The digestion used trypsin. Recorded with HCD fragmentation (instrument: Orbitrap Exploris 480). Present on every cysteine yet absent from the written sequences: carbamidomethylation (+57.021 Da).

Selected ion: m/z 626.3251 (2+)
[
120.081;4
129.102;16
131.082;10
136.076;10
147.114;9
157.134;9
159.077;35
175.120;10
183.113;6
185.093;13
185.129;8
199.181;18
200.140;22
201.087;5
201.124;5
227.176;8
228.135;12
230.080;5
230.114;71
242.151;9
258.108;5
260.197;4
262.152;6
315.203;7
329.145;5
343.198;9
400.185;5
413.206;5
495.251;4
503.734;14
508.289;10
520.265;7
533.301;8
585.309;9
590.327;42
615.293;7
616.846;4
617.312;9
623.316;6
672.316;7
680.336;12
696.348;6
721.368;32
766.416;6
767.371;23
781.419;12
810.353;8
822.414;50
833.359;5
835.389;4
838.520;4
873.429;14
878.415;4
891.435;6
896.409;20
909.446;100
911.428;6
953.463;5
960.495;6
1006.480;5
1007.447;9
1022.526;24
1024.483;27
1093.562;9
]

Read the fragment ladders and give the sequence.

Precursor record: m/z 626.3251 | charge 2+ | neutral mass 1250.636 Da.

In the y series, reading runs from the C-terminus and begins at water plus a proton (19.018):
y1 175.120: +156.102 = R
y2 262.152: +87.032 = S
y? 533.301: +271.149 = a stretch of undetermined residues
y? 590.327: +57.026 = G
y? 721.368: +131.041 = M
y? 822.414: +101.046 = T
y? 909.446: +87.032 = S
y? 1022.526: +113.080 = L/I
y? 1093.562: +71.036 = A
Delta mass, final y ion to intact peptide (MH+): 158.08 = tentatively A + S, or G + T, order unknown

The b series is read from the N-terminus and starts from a proton (1.007):
b2 159.077: +158.070 = tentatively A + S, or G + T, order unknown
b3 230.114: +71.037 = A
b4 343.198: +113.084 = L/I

So far the sequence reads {158.070}ALSTMG{271.149}SR, with masses in place of the unread parts. Leu and Ile weigh the same, so both are written L.

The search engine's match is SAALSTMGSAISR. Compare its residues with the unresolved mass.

- SA: calculated 158.069, observed 158.070
- SAI: calculated 271.153, observed 271.149
The whole peptide comes to 1250.629 Da, against 1250.636 measured.

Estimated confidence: almost certain
Ions assigned:
| m/z | ion |
|---|---|
| 131.082 | a2+ |
| 157.134 | int. AL-CO |
| 159.077 | b2+ |
| 175.120 | y1+ |
| 183.113 | int. LS-H2O |
| 185.129 | int. AL |
| 201.124 | int. LS |
| 230.114 | b3+ |
| 262.152 | y2+ |
| 315.203 | a4+ |
| 343.198 | b4+ |
| 533.301 | y5+ |
| 590.327 | y6+ |
| 617.312 | parent-H2O++ |
| 721.368 | y7+ |
| 822.414 | y8+ |
| 891.435 | y9-H2O+ |
| 909.446 | y9+ |
| 1022.526 | y10+ |
| 1093.562 | y11+ |